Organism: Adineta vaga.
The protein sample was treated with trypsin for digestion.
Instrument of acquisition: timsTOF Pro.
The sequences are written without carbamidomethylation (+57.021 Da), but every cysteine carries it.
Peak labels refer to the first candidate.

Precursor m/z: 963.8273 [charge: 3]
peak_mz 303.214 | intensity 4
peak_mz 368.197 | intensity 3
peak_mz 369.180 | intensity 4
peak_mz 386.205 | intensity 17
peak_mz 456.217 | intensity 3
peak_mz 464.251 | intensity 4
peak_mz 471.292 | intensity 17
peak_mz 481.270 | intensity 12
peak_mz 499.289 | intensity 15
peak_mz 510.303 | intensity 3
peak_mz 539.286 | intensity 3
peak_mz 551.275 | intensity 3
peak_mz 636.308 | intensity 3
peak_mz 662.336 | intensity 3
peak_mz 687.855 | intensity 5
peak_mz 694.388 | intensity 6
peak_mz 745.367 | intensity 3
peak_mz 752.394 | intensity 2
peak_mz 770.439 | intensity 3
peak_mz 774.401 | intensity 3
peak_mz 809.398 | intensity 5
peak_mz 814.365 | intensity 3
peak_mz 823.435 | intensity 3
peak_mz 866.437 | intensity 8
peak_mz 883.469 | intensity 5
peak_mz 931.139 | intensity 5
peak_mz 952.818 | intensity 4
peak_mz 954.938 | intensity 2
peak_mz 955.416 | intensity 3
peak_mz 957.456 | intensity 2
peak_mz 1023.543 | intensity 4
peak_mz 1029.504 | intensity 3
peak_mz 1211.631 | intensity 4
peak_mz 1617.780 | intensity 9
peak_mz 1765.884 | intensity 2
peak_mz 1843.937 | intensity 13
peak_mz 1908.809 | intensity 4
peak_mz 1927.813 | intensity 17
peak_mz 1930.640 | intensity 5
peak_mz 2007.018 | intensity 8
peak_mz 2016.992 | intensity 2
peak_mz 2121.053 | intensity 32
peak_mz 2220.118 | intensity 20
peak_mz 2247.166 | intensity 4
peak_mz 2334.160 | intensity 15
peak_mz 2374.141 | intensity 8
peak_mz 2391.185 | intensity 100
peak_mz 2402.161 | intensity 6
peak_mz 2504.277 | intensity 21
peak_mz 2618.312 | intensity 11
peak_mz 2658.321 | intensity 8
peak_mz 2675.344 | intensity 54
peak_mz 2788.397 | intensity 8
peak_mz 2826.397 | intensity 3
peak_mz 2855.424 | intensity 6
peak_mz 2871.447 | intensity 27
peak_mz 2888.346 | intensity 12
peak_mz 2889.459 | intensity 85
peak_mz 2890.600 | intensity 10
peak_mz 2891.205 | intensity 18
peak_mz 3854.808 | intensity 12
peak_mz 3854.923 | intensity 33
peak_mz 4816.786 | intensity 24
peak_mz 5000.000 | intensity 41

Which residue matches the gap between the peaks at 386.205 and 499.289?
The spacing comes out at 113.084. That corresponds to leucine or isoleucine (L/I), residue mass 113.084.

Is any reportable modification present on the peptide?
The answer is no.

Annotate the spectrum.
303.214 → y2+ +KR
694.388 → y5+ +YLD
823.435 → y6+ +E
1023.543 → y8+ +SI
1211.631 → y10+ +ST
687.855 → y11++ +Y
745.367 → y12++ +D
1617.780 → y13+ +Q
809.398 → y13++
1843.937 → y15+ +LL
2007.018 → y16+ +Y
2121.053 → y17+ +N
2220.118 → y18+ +V
2334.160 → y19+ +N
2391.185 → y20+ +G
2504.277 → y21+ +I
2618.312 → y22+ +N
2675.344 → y23+ +G
2788.397 → y24+ +L
386.205 → b4+
499.289 → b5+ +I
883.469 → b9+
1765.884 → b16+
2374.141 → y20-NH3+
2658.321 → y23-NH3+
368.197 → b4-H2O+
369.180 → b4-NH3+
481.270 → b5-H2O+
539.286 → b6-NH3+
752.394 → b8-NH3+
866.437 → b9-NH3+
1029.504 → b10-NH3+
471.292 → a5+
2889.459 → precursor+

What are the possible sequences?
TLGNIGNVNYLLQDYSTSIEYLDKR (0.99)